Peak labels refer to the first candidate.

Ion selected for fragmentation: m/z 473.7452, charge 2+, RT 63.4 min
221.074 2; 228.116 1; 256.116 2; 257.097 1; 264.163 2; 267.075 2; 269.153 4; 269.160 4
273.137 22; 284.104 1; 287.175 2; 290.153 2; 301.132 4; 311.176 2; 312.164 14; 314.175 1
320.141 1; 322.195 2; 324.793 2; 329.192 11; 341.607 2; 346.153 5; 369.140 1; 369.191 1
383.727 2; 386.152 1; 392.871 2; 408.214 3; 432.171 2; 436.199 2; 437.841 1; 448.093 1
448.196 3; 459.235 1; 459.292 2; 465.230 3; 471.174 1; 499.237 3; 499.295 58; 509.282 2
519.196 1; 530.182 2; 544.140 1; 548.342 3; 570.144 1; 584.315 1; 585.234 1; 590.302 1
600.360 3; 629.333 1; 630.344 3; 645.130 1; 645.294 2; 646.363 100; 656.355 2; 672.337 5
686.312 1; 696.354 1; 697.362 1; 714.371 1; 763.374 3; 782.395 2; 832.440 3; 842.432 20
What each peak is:
329.192	y3
499.295	y5
646.363	y6
832.440	y7
301.132	b2
448.196	b3
312.164	y3-NH3
629.333	y6-NH3
408.214	y7-NH3^2
284.104	b2-NH3
273.137	a2
465.230	p-NH3^2
Top candidate: NWFGLPGR
Certainty: 0.98
Formula: C45H63N13O10; Calculated mass: 945.4821 Da; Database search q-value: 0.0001; From protein: Vitronectin (VTN, Q3ZBS7); Protein positions: 334-341; Neutral mass: 945.476 Da; Order not fixed by the main ion series: G4-L5, P6-R8

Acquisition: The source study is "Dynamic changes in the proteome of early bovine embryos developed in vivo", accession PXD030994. In terms of species, the sample is from Bos taurus. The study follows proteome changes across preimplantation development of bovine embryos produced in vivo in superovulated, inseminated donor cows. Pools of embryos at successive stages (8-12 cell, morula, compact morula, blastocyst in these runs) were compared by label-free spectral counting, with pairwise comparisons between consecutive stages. Experimental condition: strain: Holstein (donor dams); material: pooled embryos; setting: developed in vivo; time: 8-12 cell stage. Cleaved with trypsin. Measurements were performed with timsTOF Pro as the instrument.